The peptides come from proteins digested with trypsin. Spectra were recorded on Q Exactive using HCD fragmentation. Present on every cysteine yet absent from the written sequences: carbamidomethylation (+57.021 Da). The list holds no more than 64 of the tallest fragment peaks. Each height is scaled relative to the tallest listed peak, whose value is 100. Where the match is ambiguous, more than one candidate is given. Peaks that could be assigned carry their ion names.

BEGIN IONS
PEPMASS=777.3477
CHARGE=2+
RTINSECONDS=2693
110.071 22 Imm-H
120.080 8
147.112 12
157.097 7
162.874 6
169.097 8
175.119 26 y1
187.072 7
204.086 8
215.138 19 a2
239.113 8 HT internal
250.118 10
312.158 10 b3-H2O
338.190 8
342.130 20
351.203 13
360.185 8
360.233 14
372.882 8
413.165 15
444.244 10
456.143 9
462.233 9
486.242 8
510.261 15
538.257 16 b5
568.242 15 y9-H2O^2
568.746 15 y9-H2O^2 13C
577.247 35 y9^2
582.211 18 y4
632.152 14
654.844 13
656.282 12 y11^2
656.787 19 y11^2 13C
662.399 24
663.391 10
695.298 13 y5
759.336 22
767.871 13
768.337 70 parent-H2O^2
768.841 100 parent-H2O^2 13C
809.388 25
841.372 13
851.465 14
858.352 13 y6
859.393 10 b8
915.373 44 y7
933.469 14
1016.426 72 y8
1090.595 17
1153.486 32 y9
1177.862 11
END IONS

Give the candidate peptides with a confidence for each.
{"ELSAHTGYLSCCR": "99%"}

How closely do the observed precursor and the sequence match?
Calculated m/z 777.3454 implies an error of +3.0 ppm.

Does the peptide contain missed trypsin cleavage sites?
No missed sites.

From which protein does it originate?
Guanine nucleotide-binding protein G(I)/G(S)/G(T) subunit beta-3 (Gnb3, Q61011), residues 138 to 150.